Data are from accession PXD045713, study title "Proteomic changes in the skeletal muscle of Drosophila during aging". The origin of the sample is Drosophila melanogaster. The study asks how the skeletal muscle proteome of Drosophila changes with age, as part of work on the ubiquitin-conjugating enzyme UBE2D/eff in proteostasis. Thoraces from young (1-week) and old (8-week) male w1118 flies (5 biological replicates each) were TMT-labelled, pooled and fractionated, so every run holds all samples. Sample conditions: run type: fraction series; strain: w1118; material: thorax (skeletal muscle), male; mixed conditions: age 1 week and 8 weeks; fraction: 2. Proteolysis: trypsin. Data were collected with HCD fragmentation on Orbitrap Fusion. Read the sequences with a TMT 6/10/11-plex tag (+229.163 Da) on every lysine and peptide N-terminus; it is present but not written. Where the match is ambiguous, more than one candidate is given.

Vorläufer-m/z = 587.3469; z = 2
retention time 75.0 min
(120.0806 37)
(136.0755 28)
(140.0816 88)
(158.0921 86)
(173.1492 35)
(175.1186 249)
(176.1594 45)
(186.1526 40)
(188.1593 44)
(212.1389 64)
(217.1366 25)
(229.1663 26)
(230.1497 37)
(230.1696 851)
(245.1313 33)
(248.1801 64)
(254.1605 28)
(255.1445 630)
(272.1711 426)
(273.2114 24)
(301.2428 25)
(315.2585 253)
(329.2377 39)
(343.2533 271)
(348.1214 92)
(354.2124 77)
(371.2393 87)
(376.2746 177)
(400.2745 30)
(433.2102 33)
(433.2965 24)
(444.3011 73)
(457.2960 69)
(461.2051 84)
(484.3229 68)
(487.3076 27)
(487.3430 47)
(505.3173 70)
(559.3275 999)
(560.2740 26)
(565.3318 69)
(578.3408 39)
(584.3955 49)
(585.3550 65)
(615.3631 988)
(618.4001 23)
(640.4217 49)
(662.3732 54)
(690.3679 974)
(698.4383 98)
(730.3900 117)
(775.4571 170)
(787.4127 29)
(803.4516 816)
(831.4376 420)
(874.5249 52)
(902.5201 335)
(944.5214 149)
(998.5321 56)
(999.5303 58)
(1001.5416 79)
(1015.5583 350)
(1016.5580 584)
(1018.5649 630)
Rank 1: ITDMIVPR, 99%
Mods: only the fixed ones
Formula: C49[13C]4H93N12[15N]O14S
Calculated monoisotopic mass: 1172.6790 Da
Precursor error: +0.2 ppm
Bonds covered: 7 of 7
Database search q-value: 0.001
Organism: Drosophila melanogaster
Measured neutral mass: 1172.679 Da
Order not fixed by the main ion series: none
Peaks accounted for: 158.09 (y1-NH3), 175.12 (y1), 217.14 (int. MI-CO), 230.17 (cleaved tag), 245.13 (int. MI), 254.16 (y2-H2O), 255.14 (y2-NH3), 272.17 (y2), 315.26 (a1), 343.25 (b1), 348.12 (int. TDM), 354.21 (y3-NH3), 371.24 (y3), 444.30 (b2), 461.21 (int. TDMI), 484.32 (y4), 559.33 (b3), 578.34 (prec-H2O^2+), 615.36 (y5), 662.37 (a4), 690.37 (b4), 730.39 (y6), 775.46 (a5), 803.45 (b5), 831.44 (y7), 874.52 (a6), 902.52 (b6)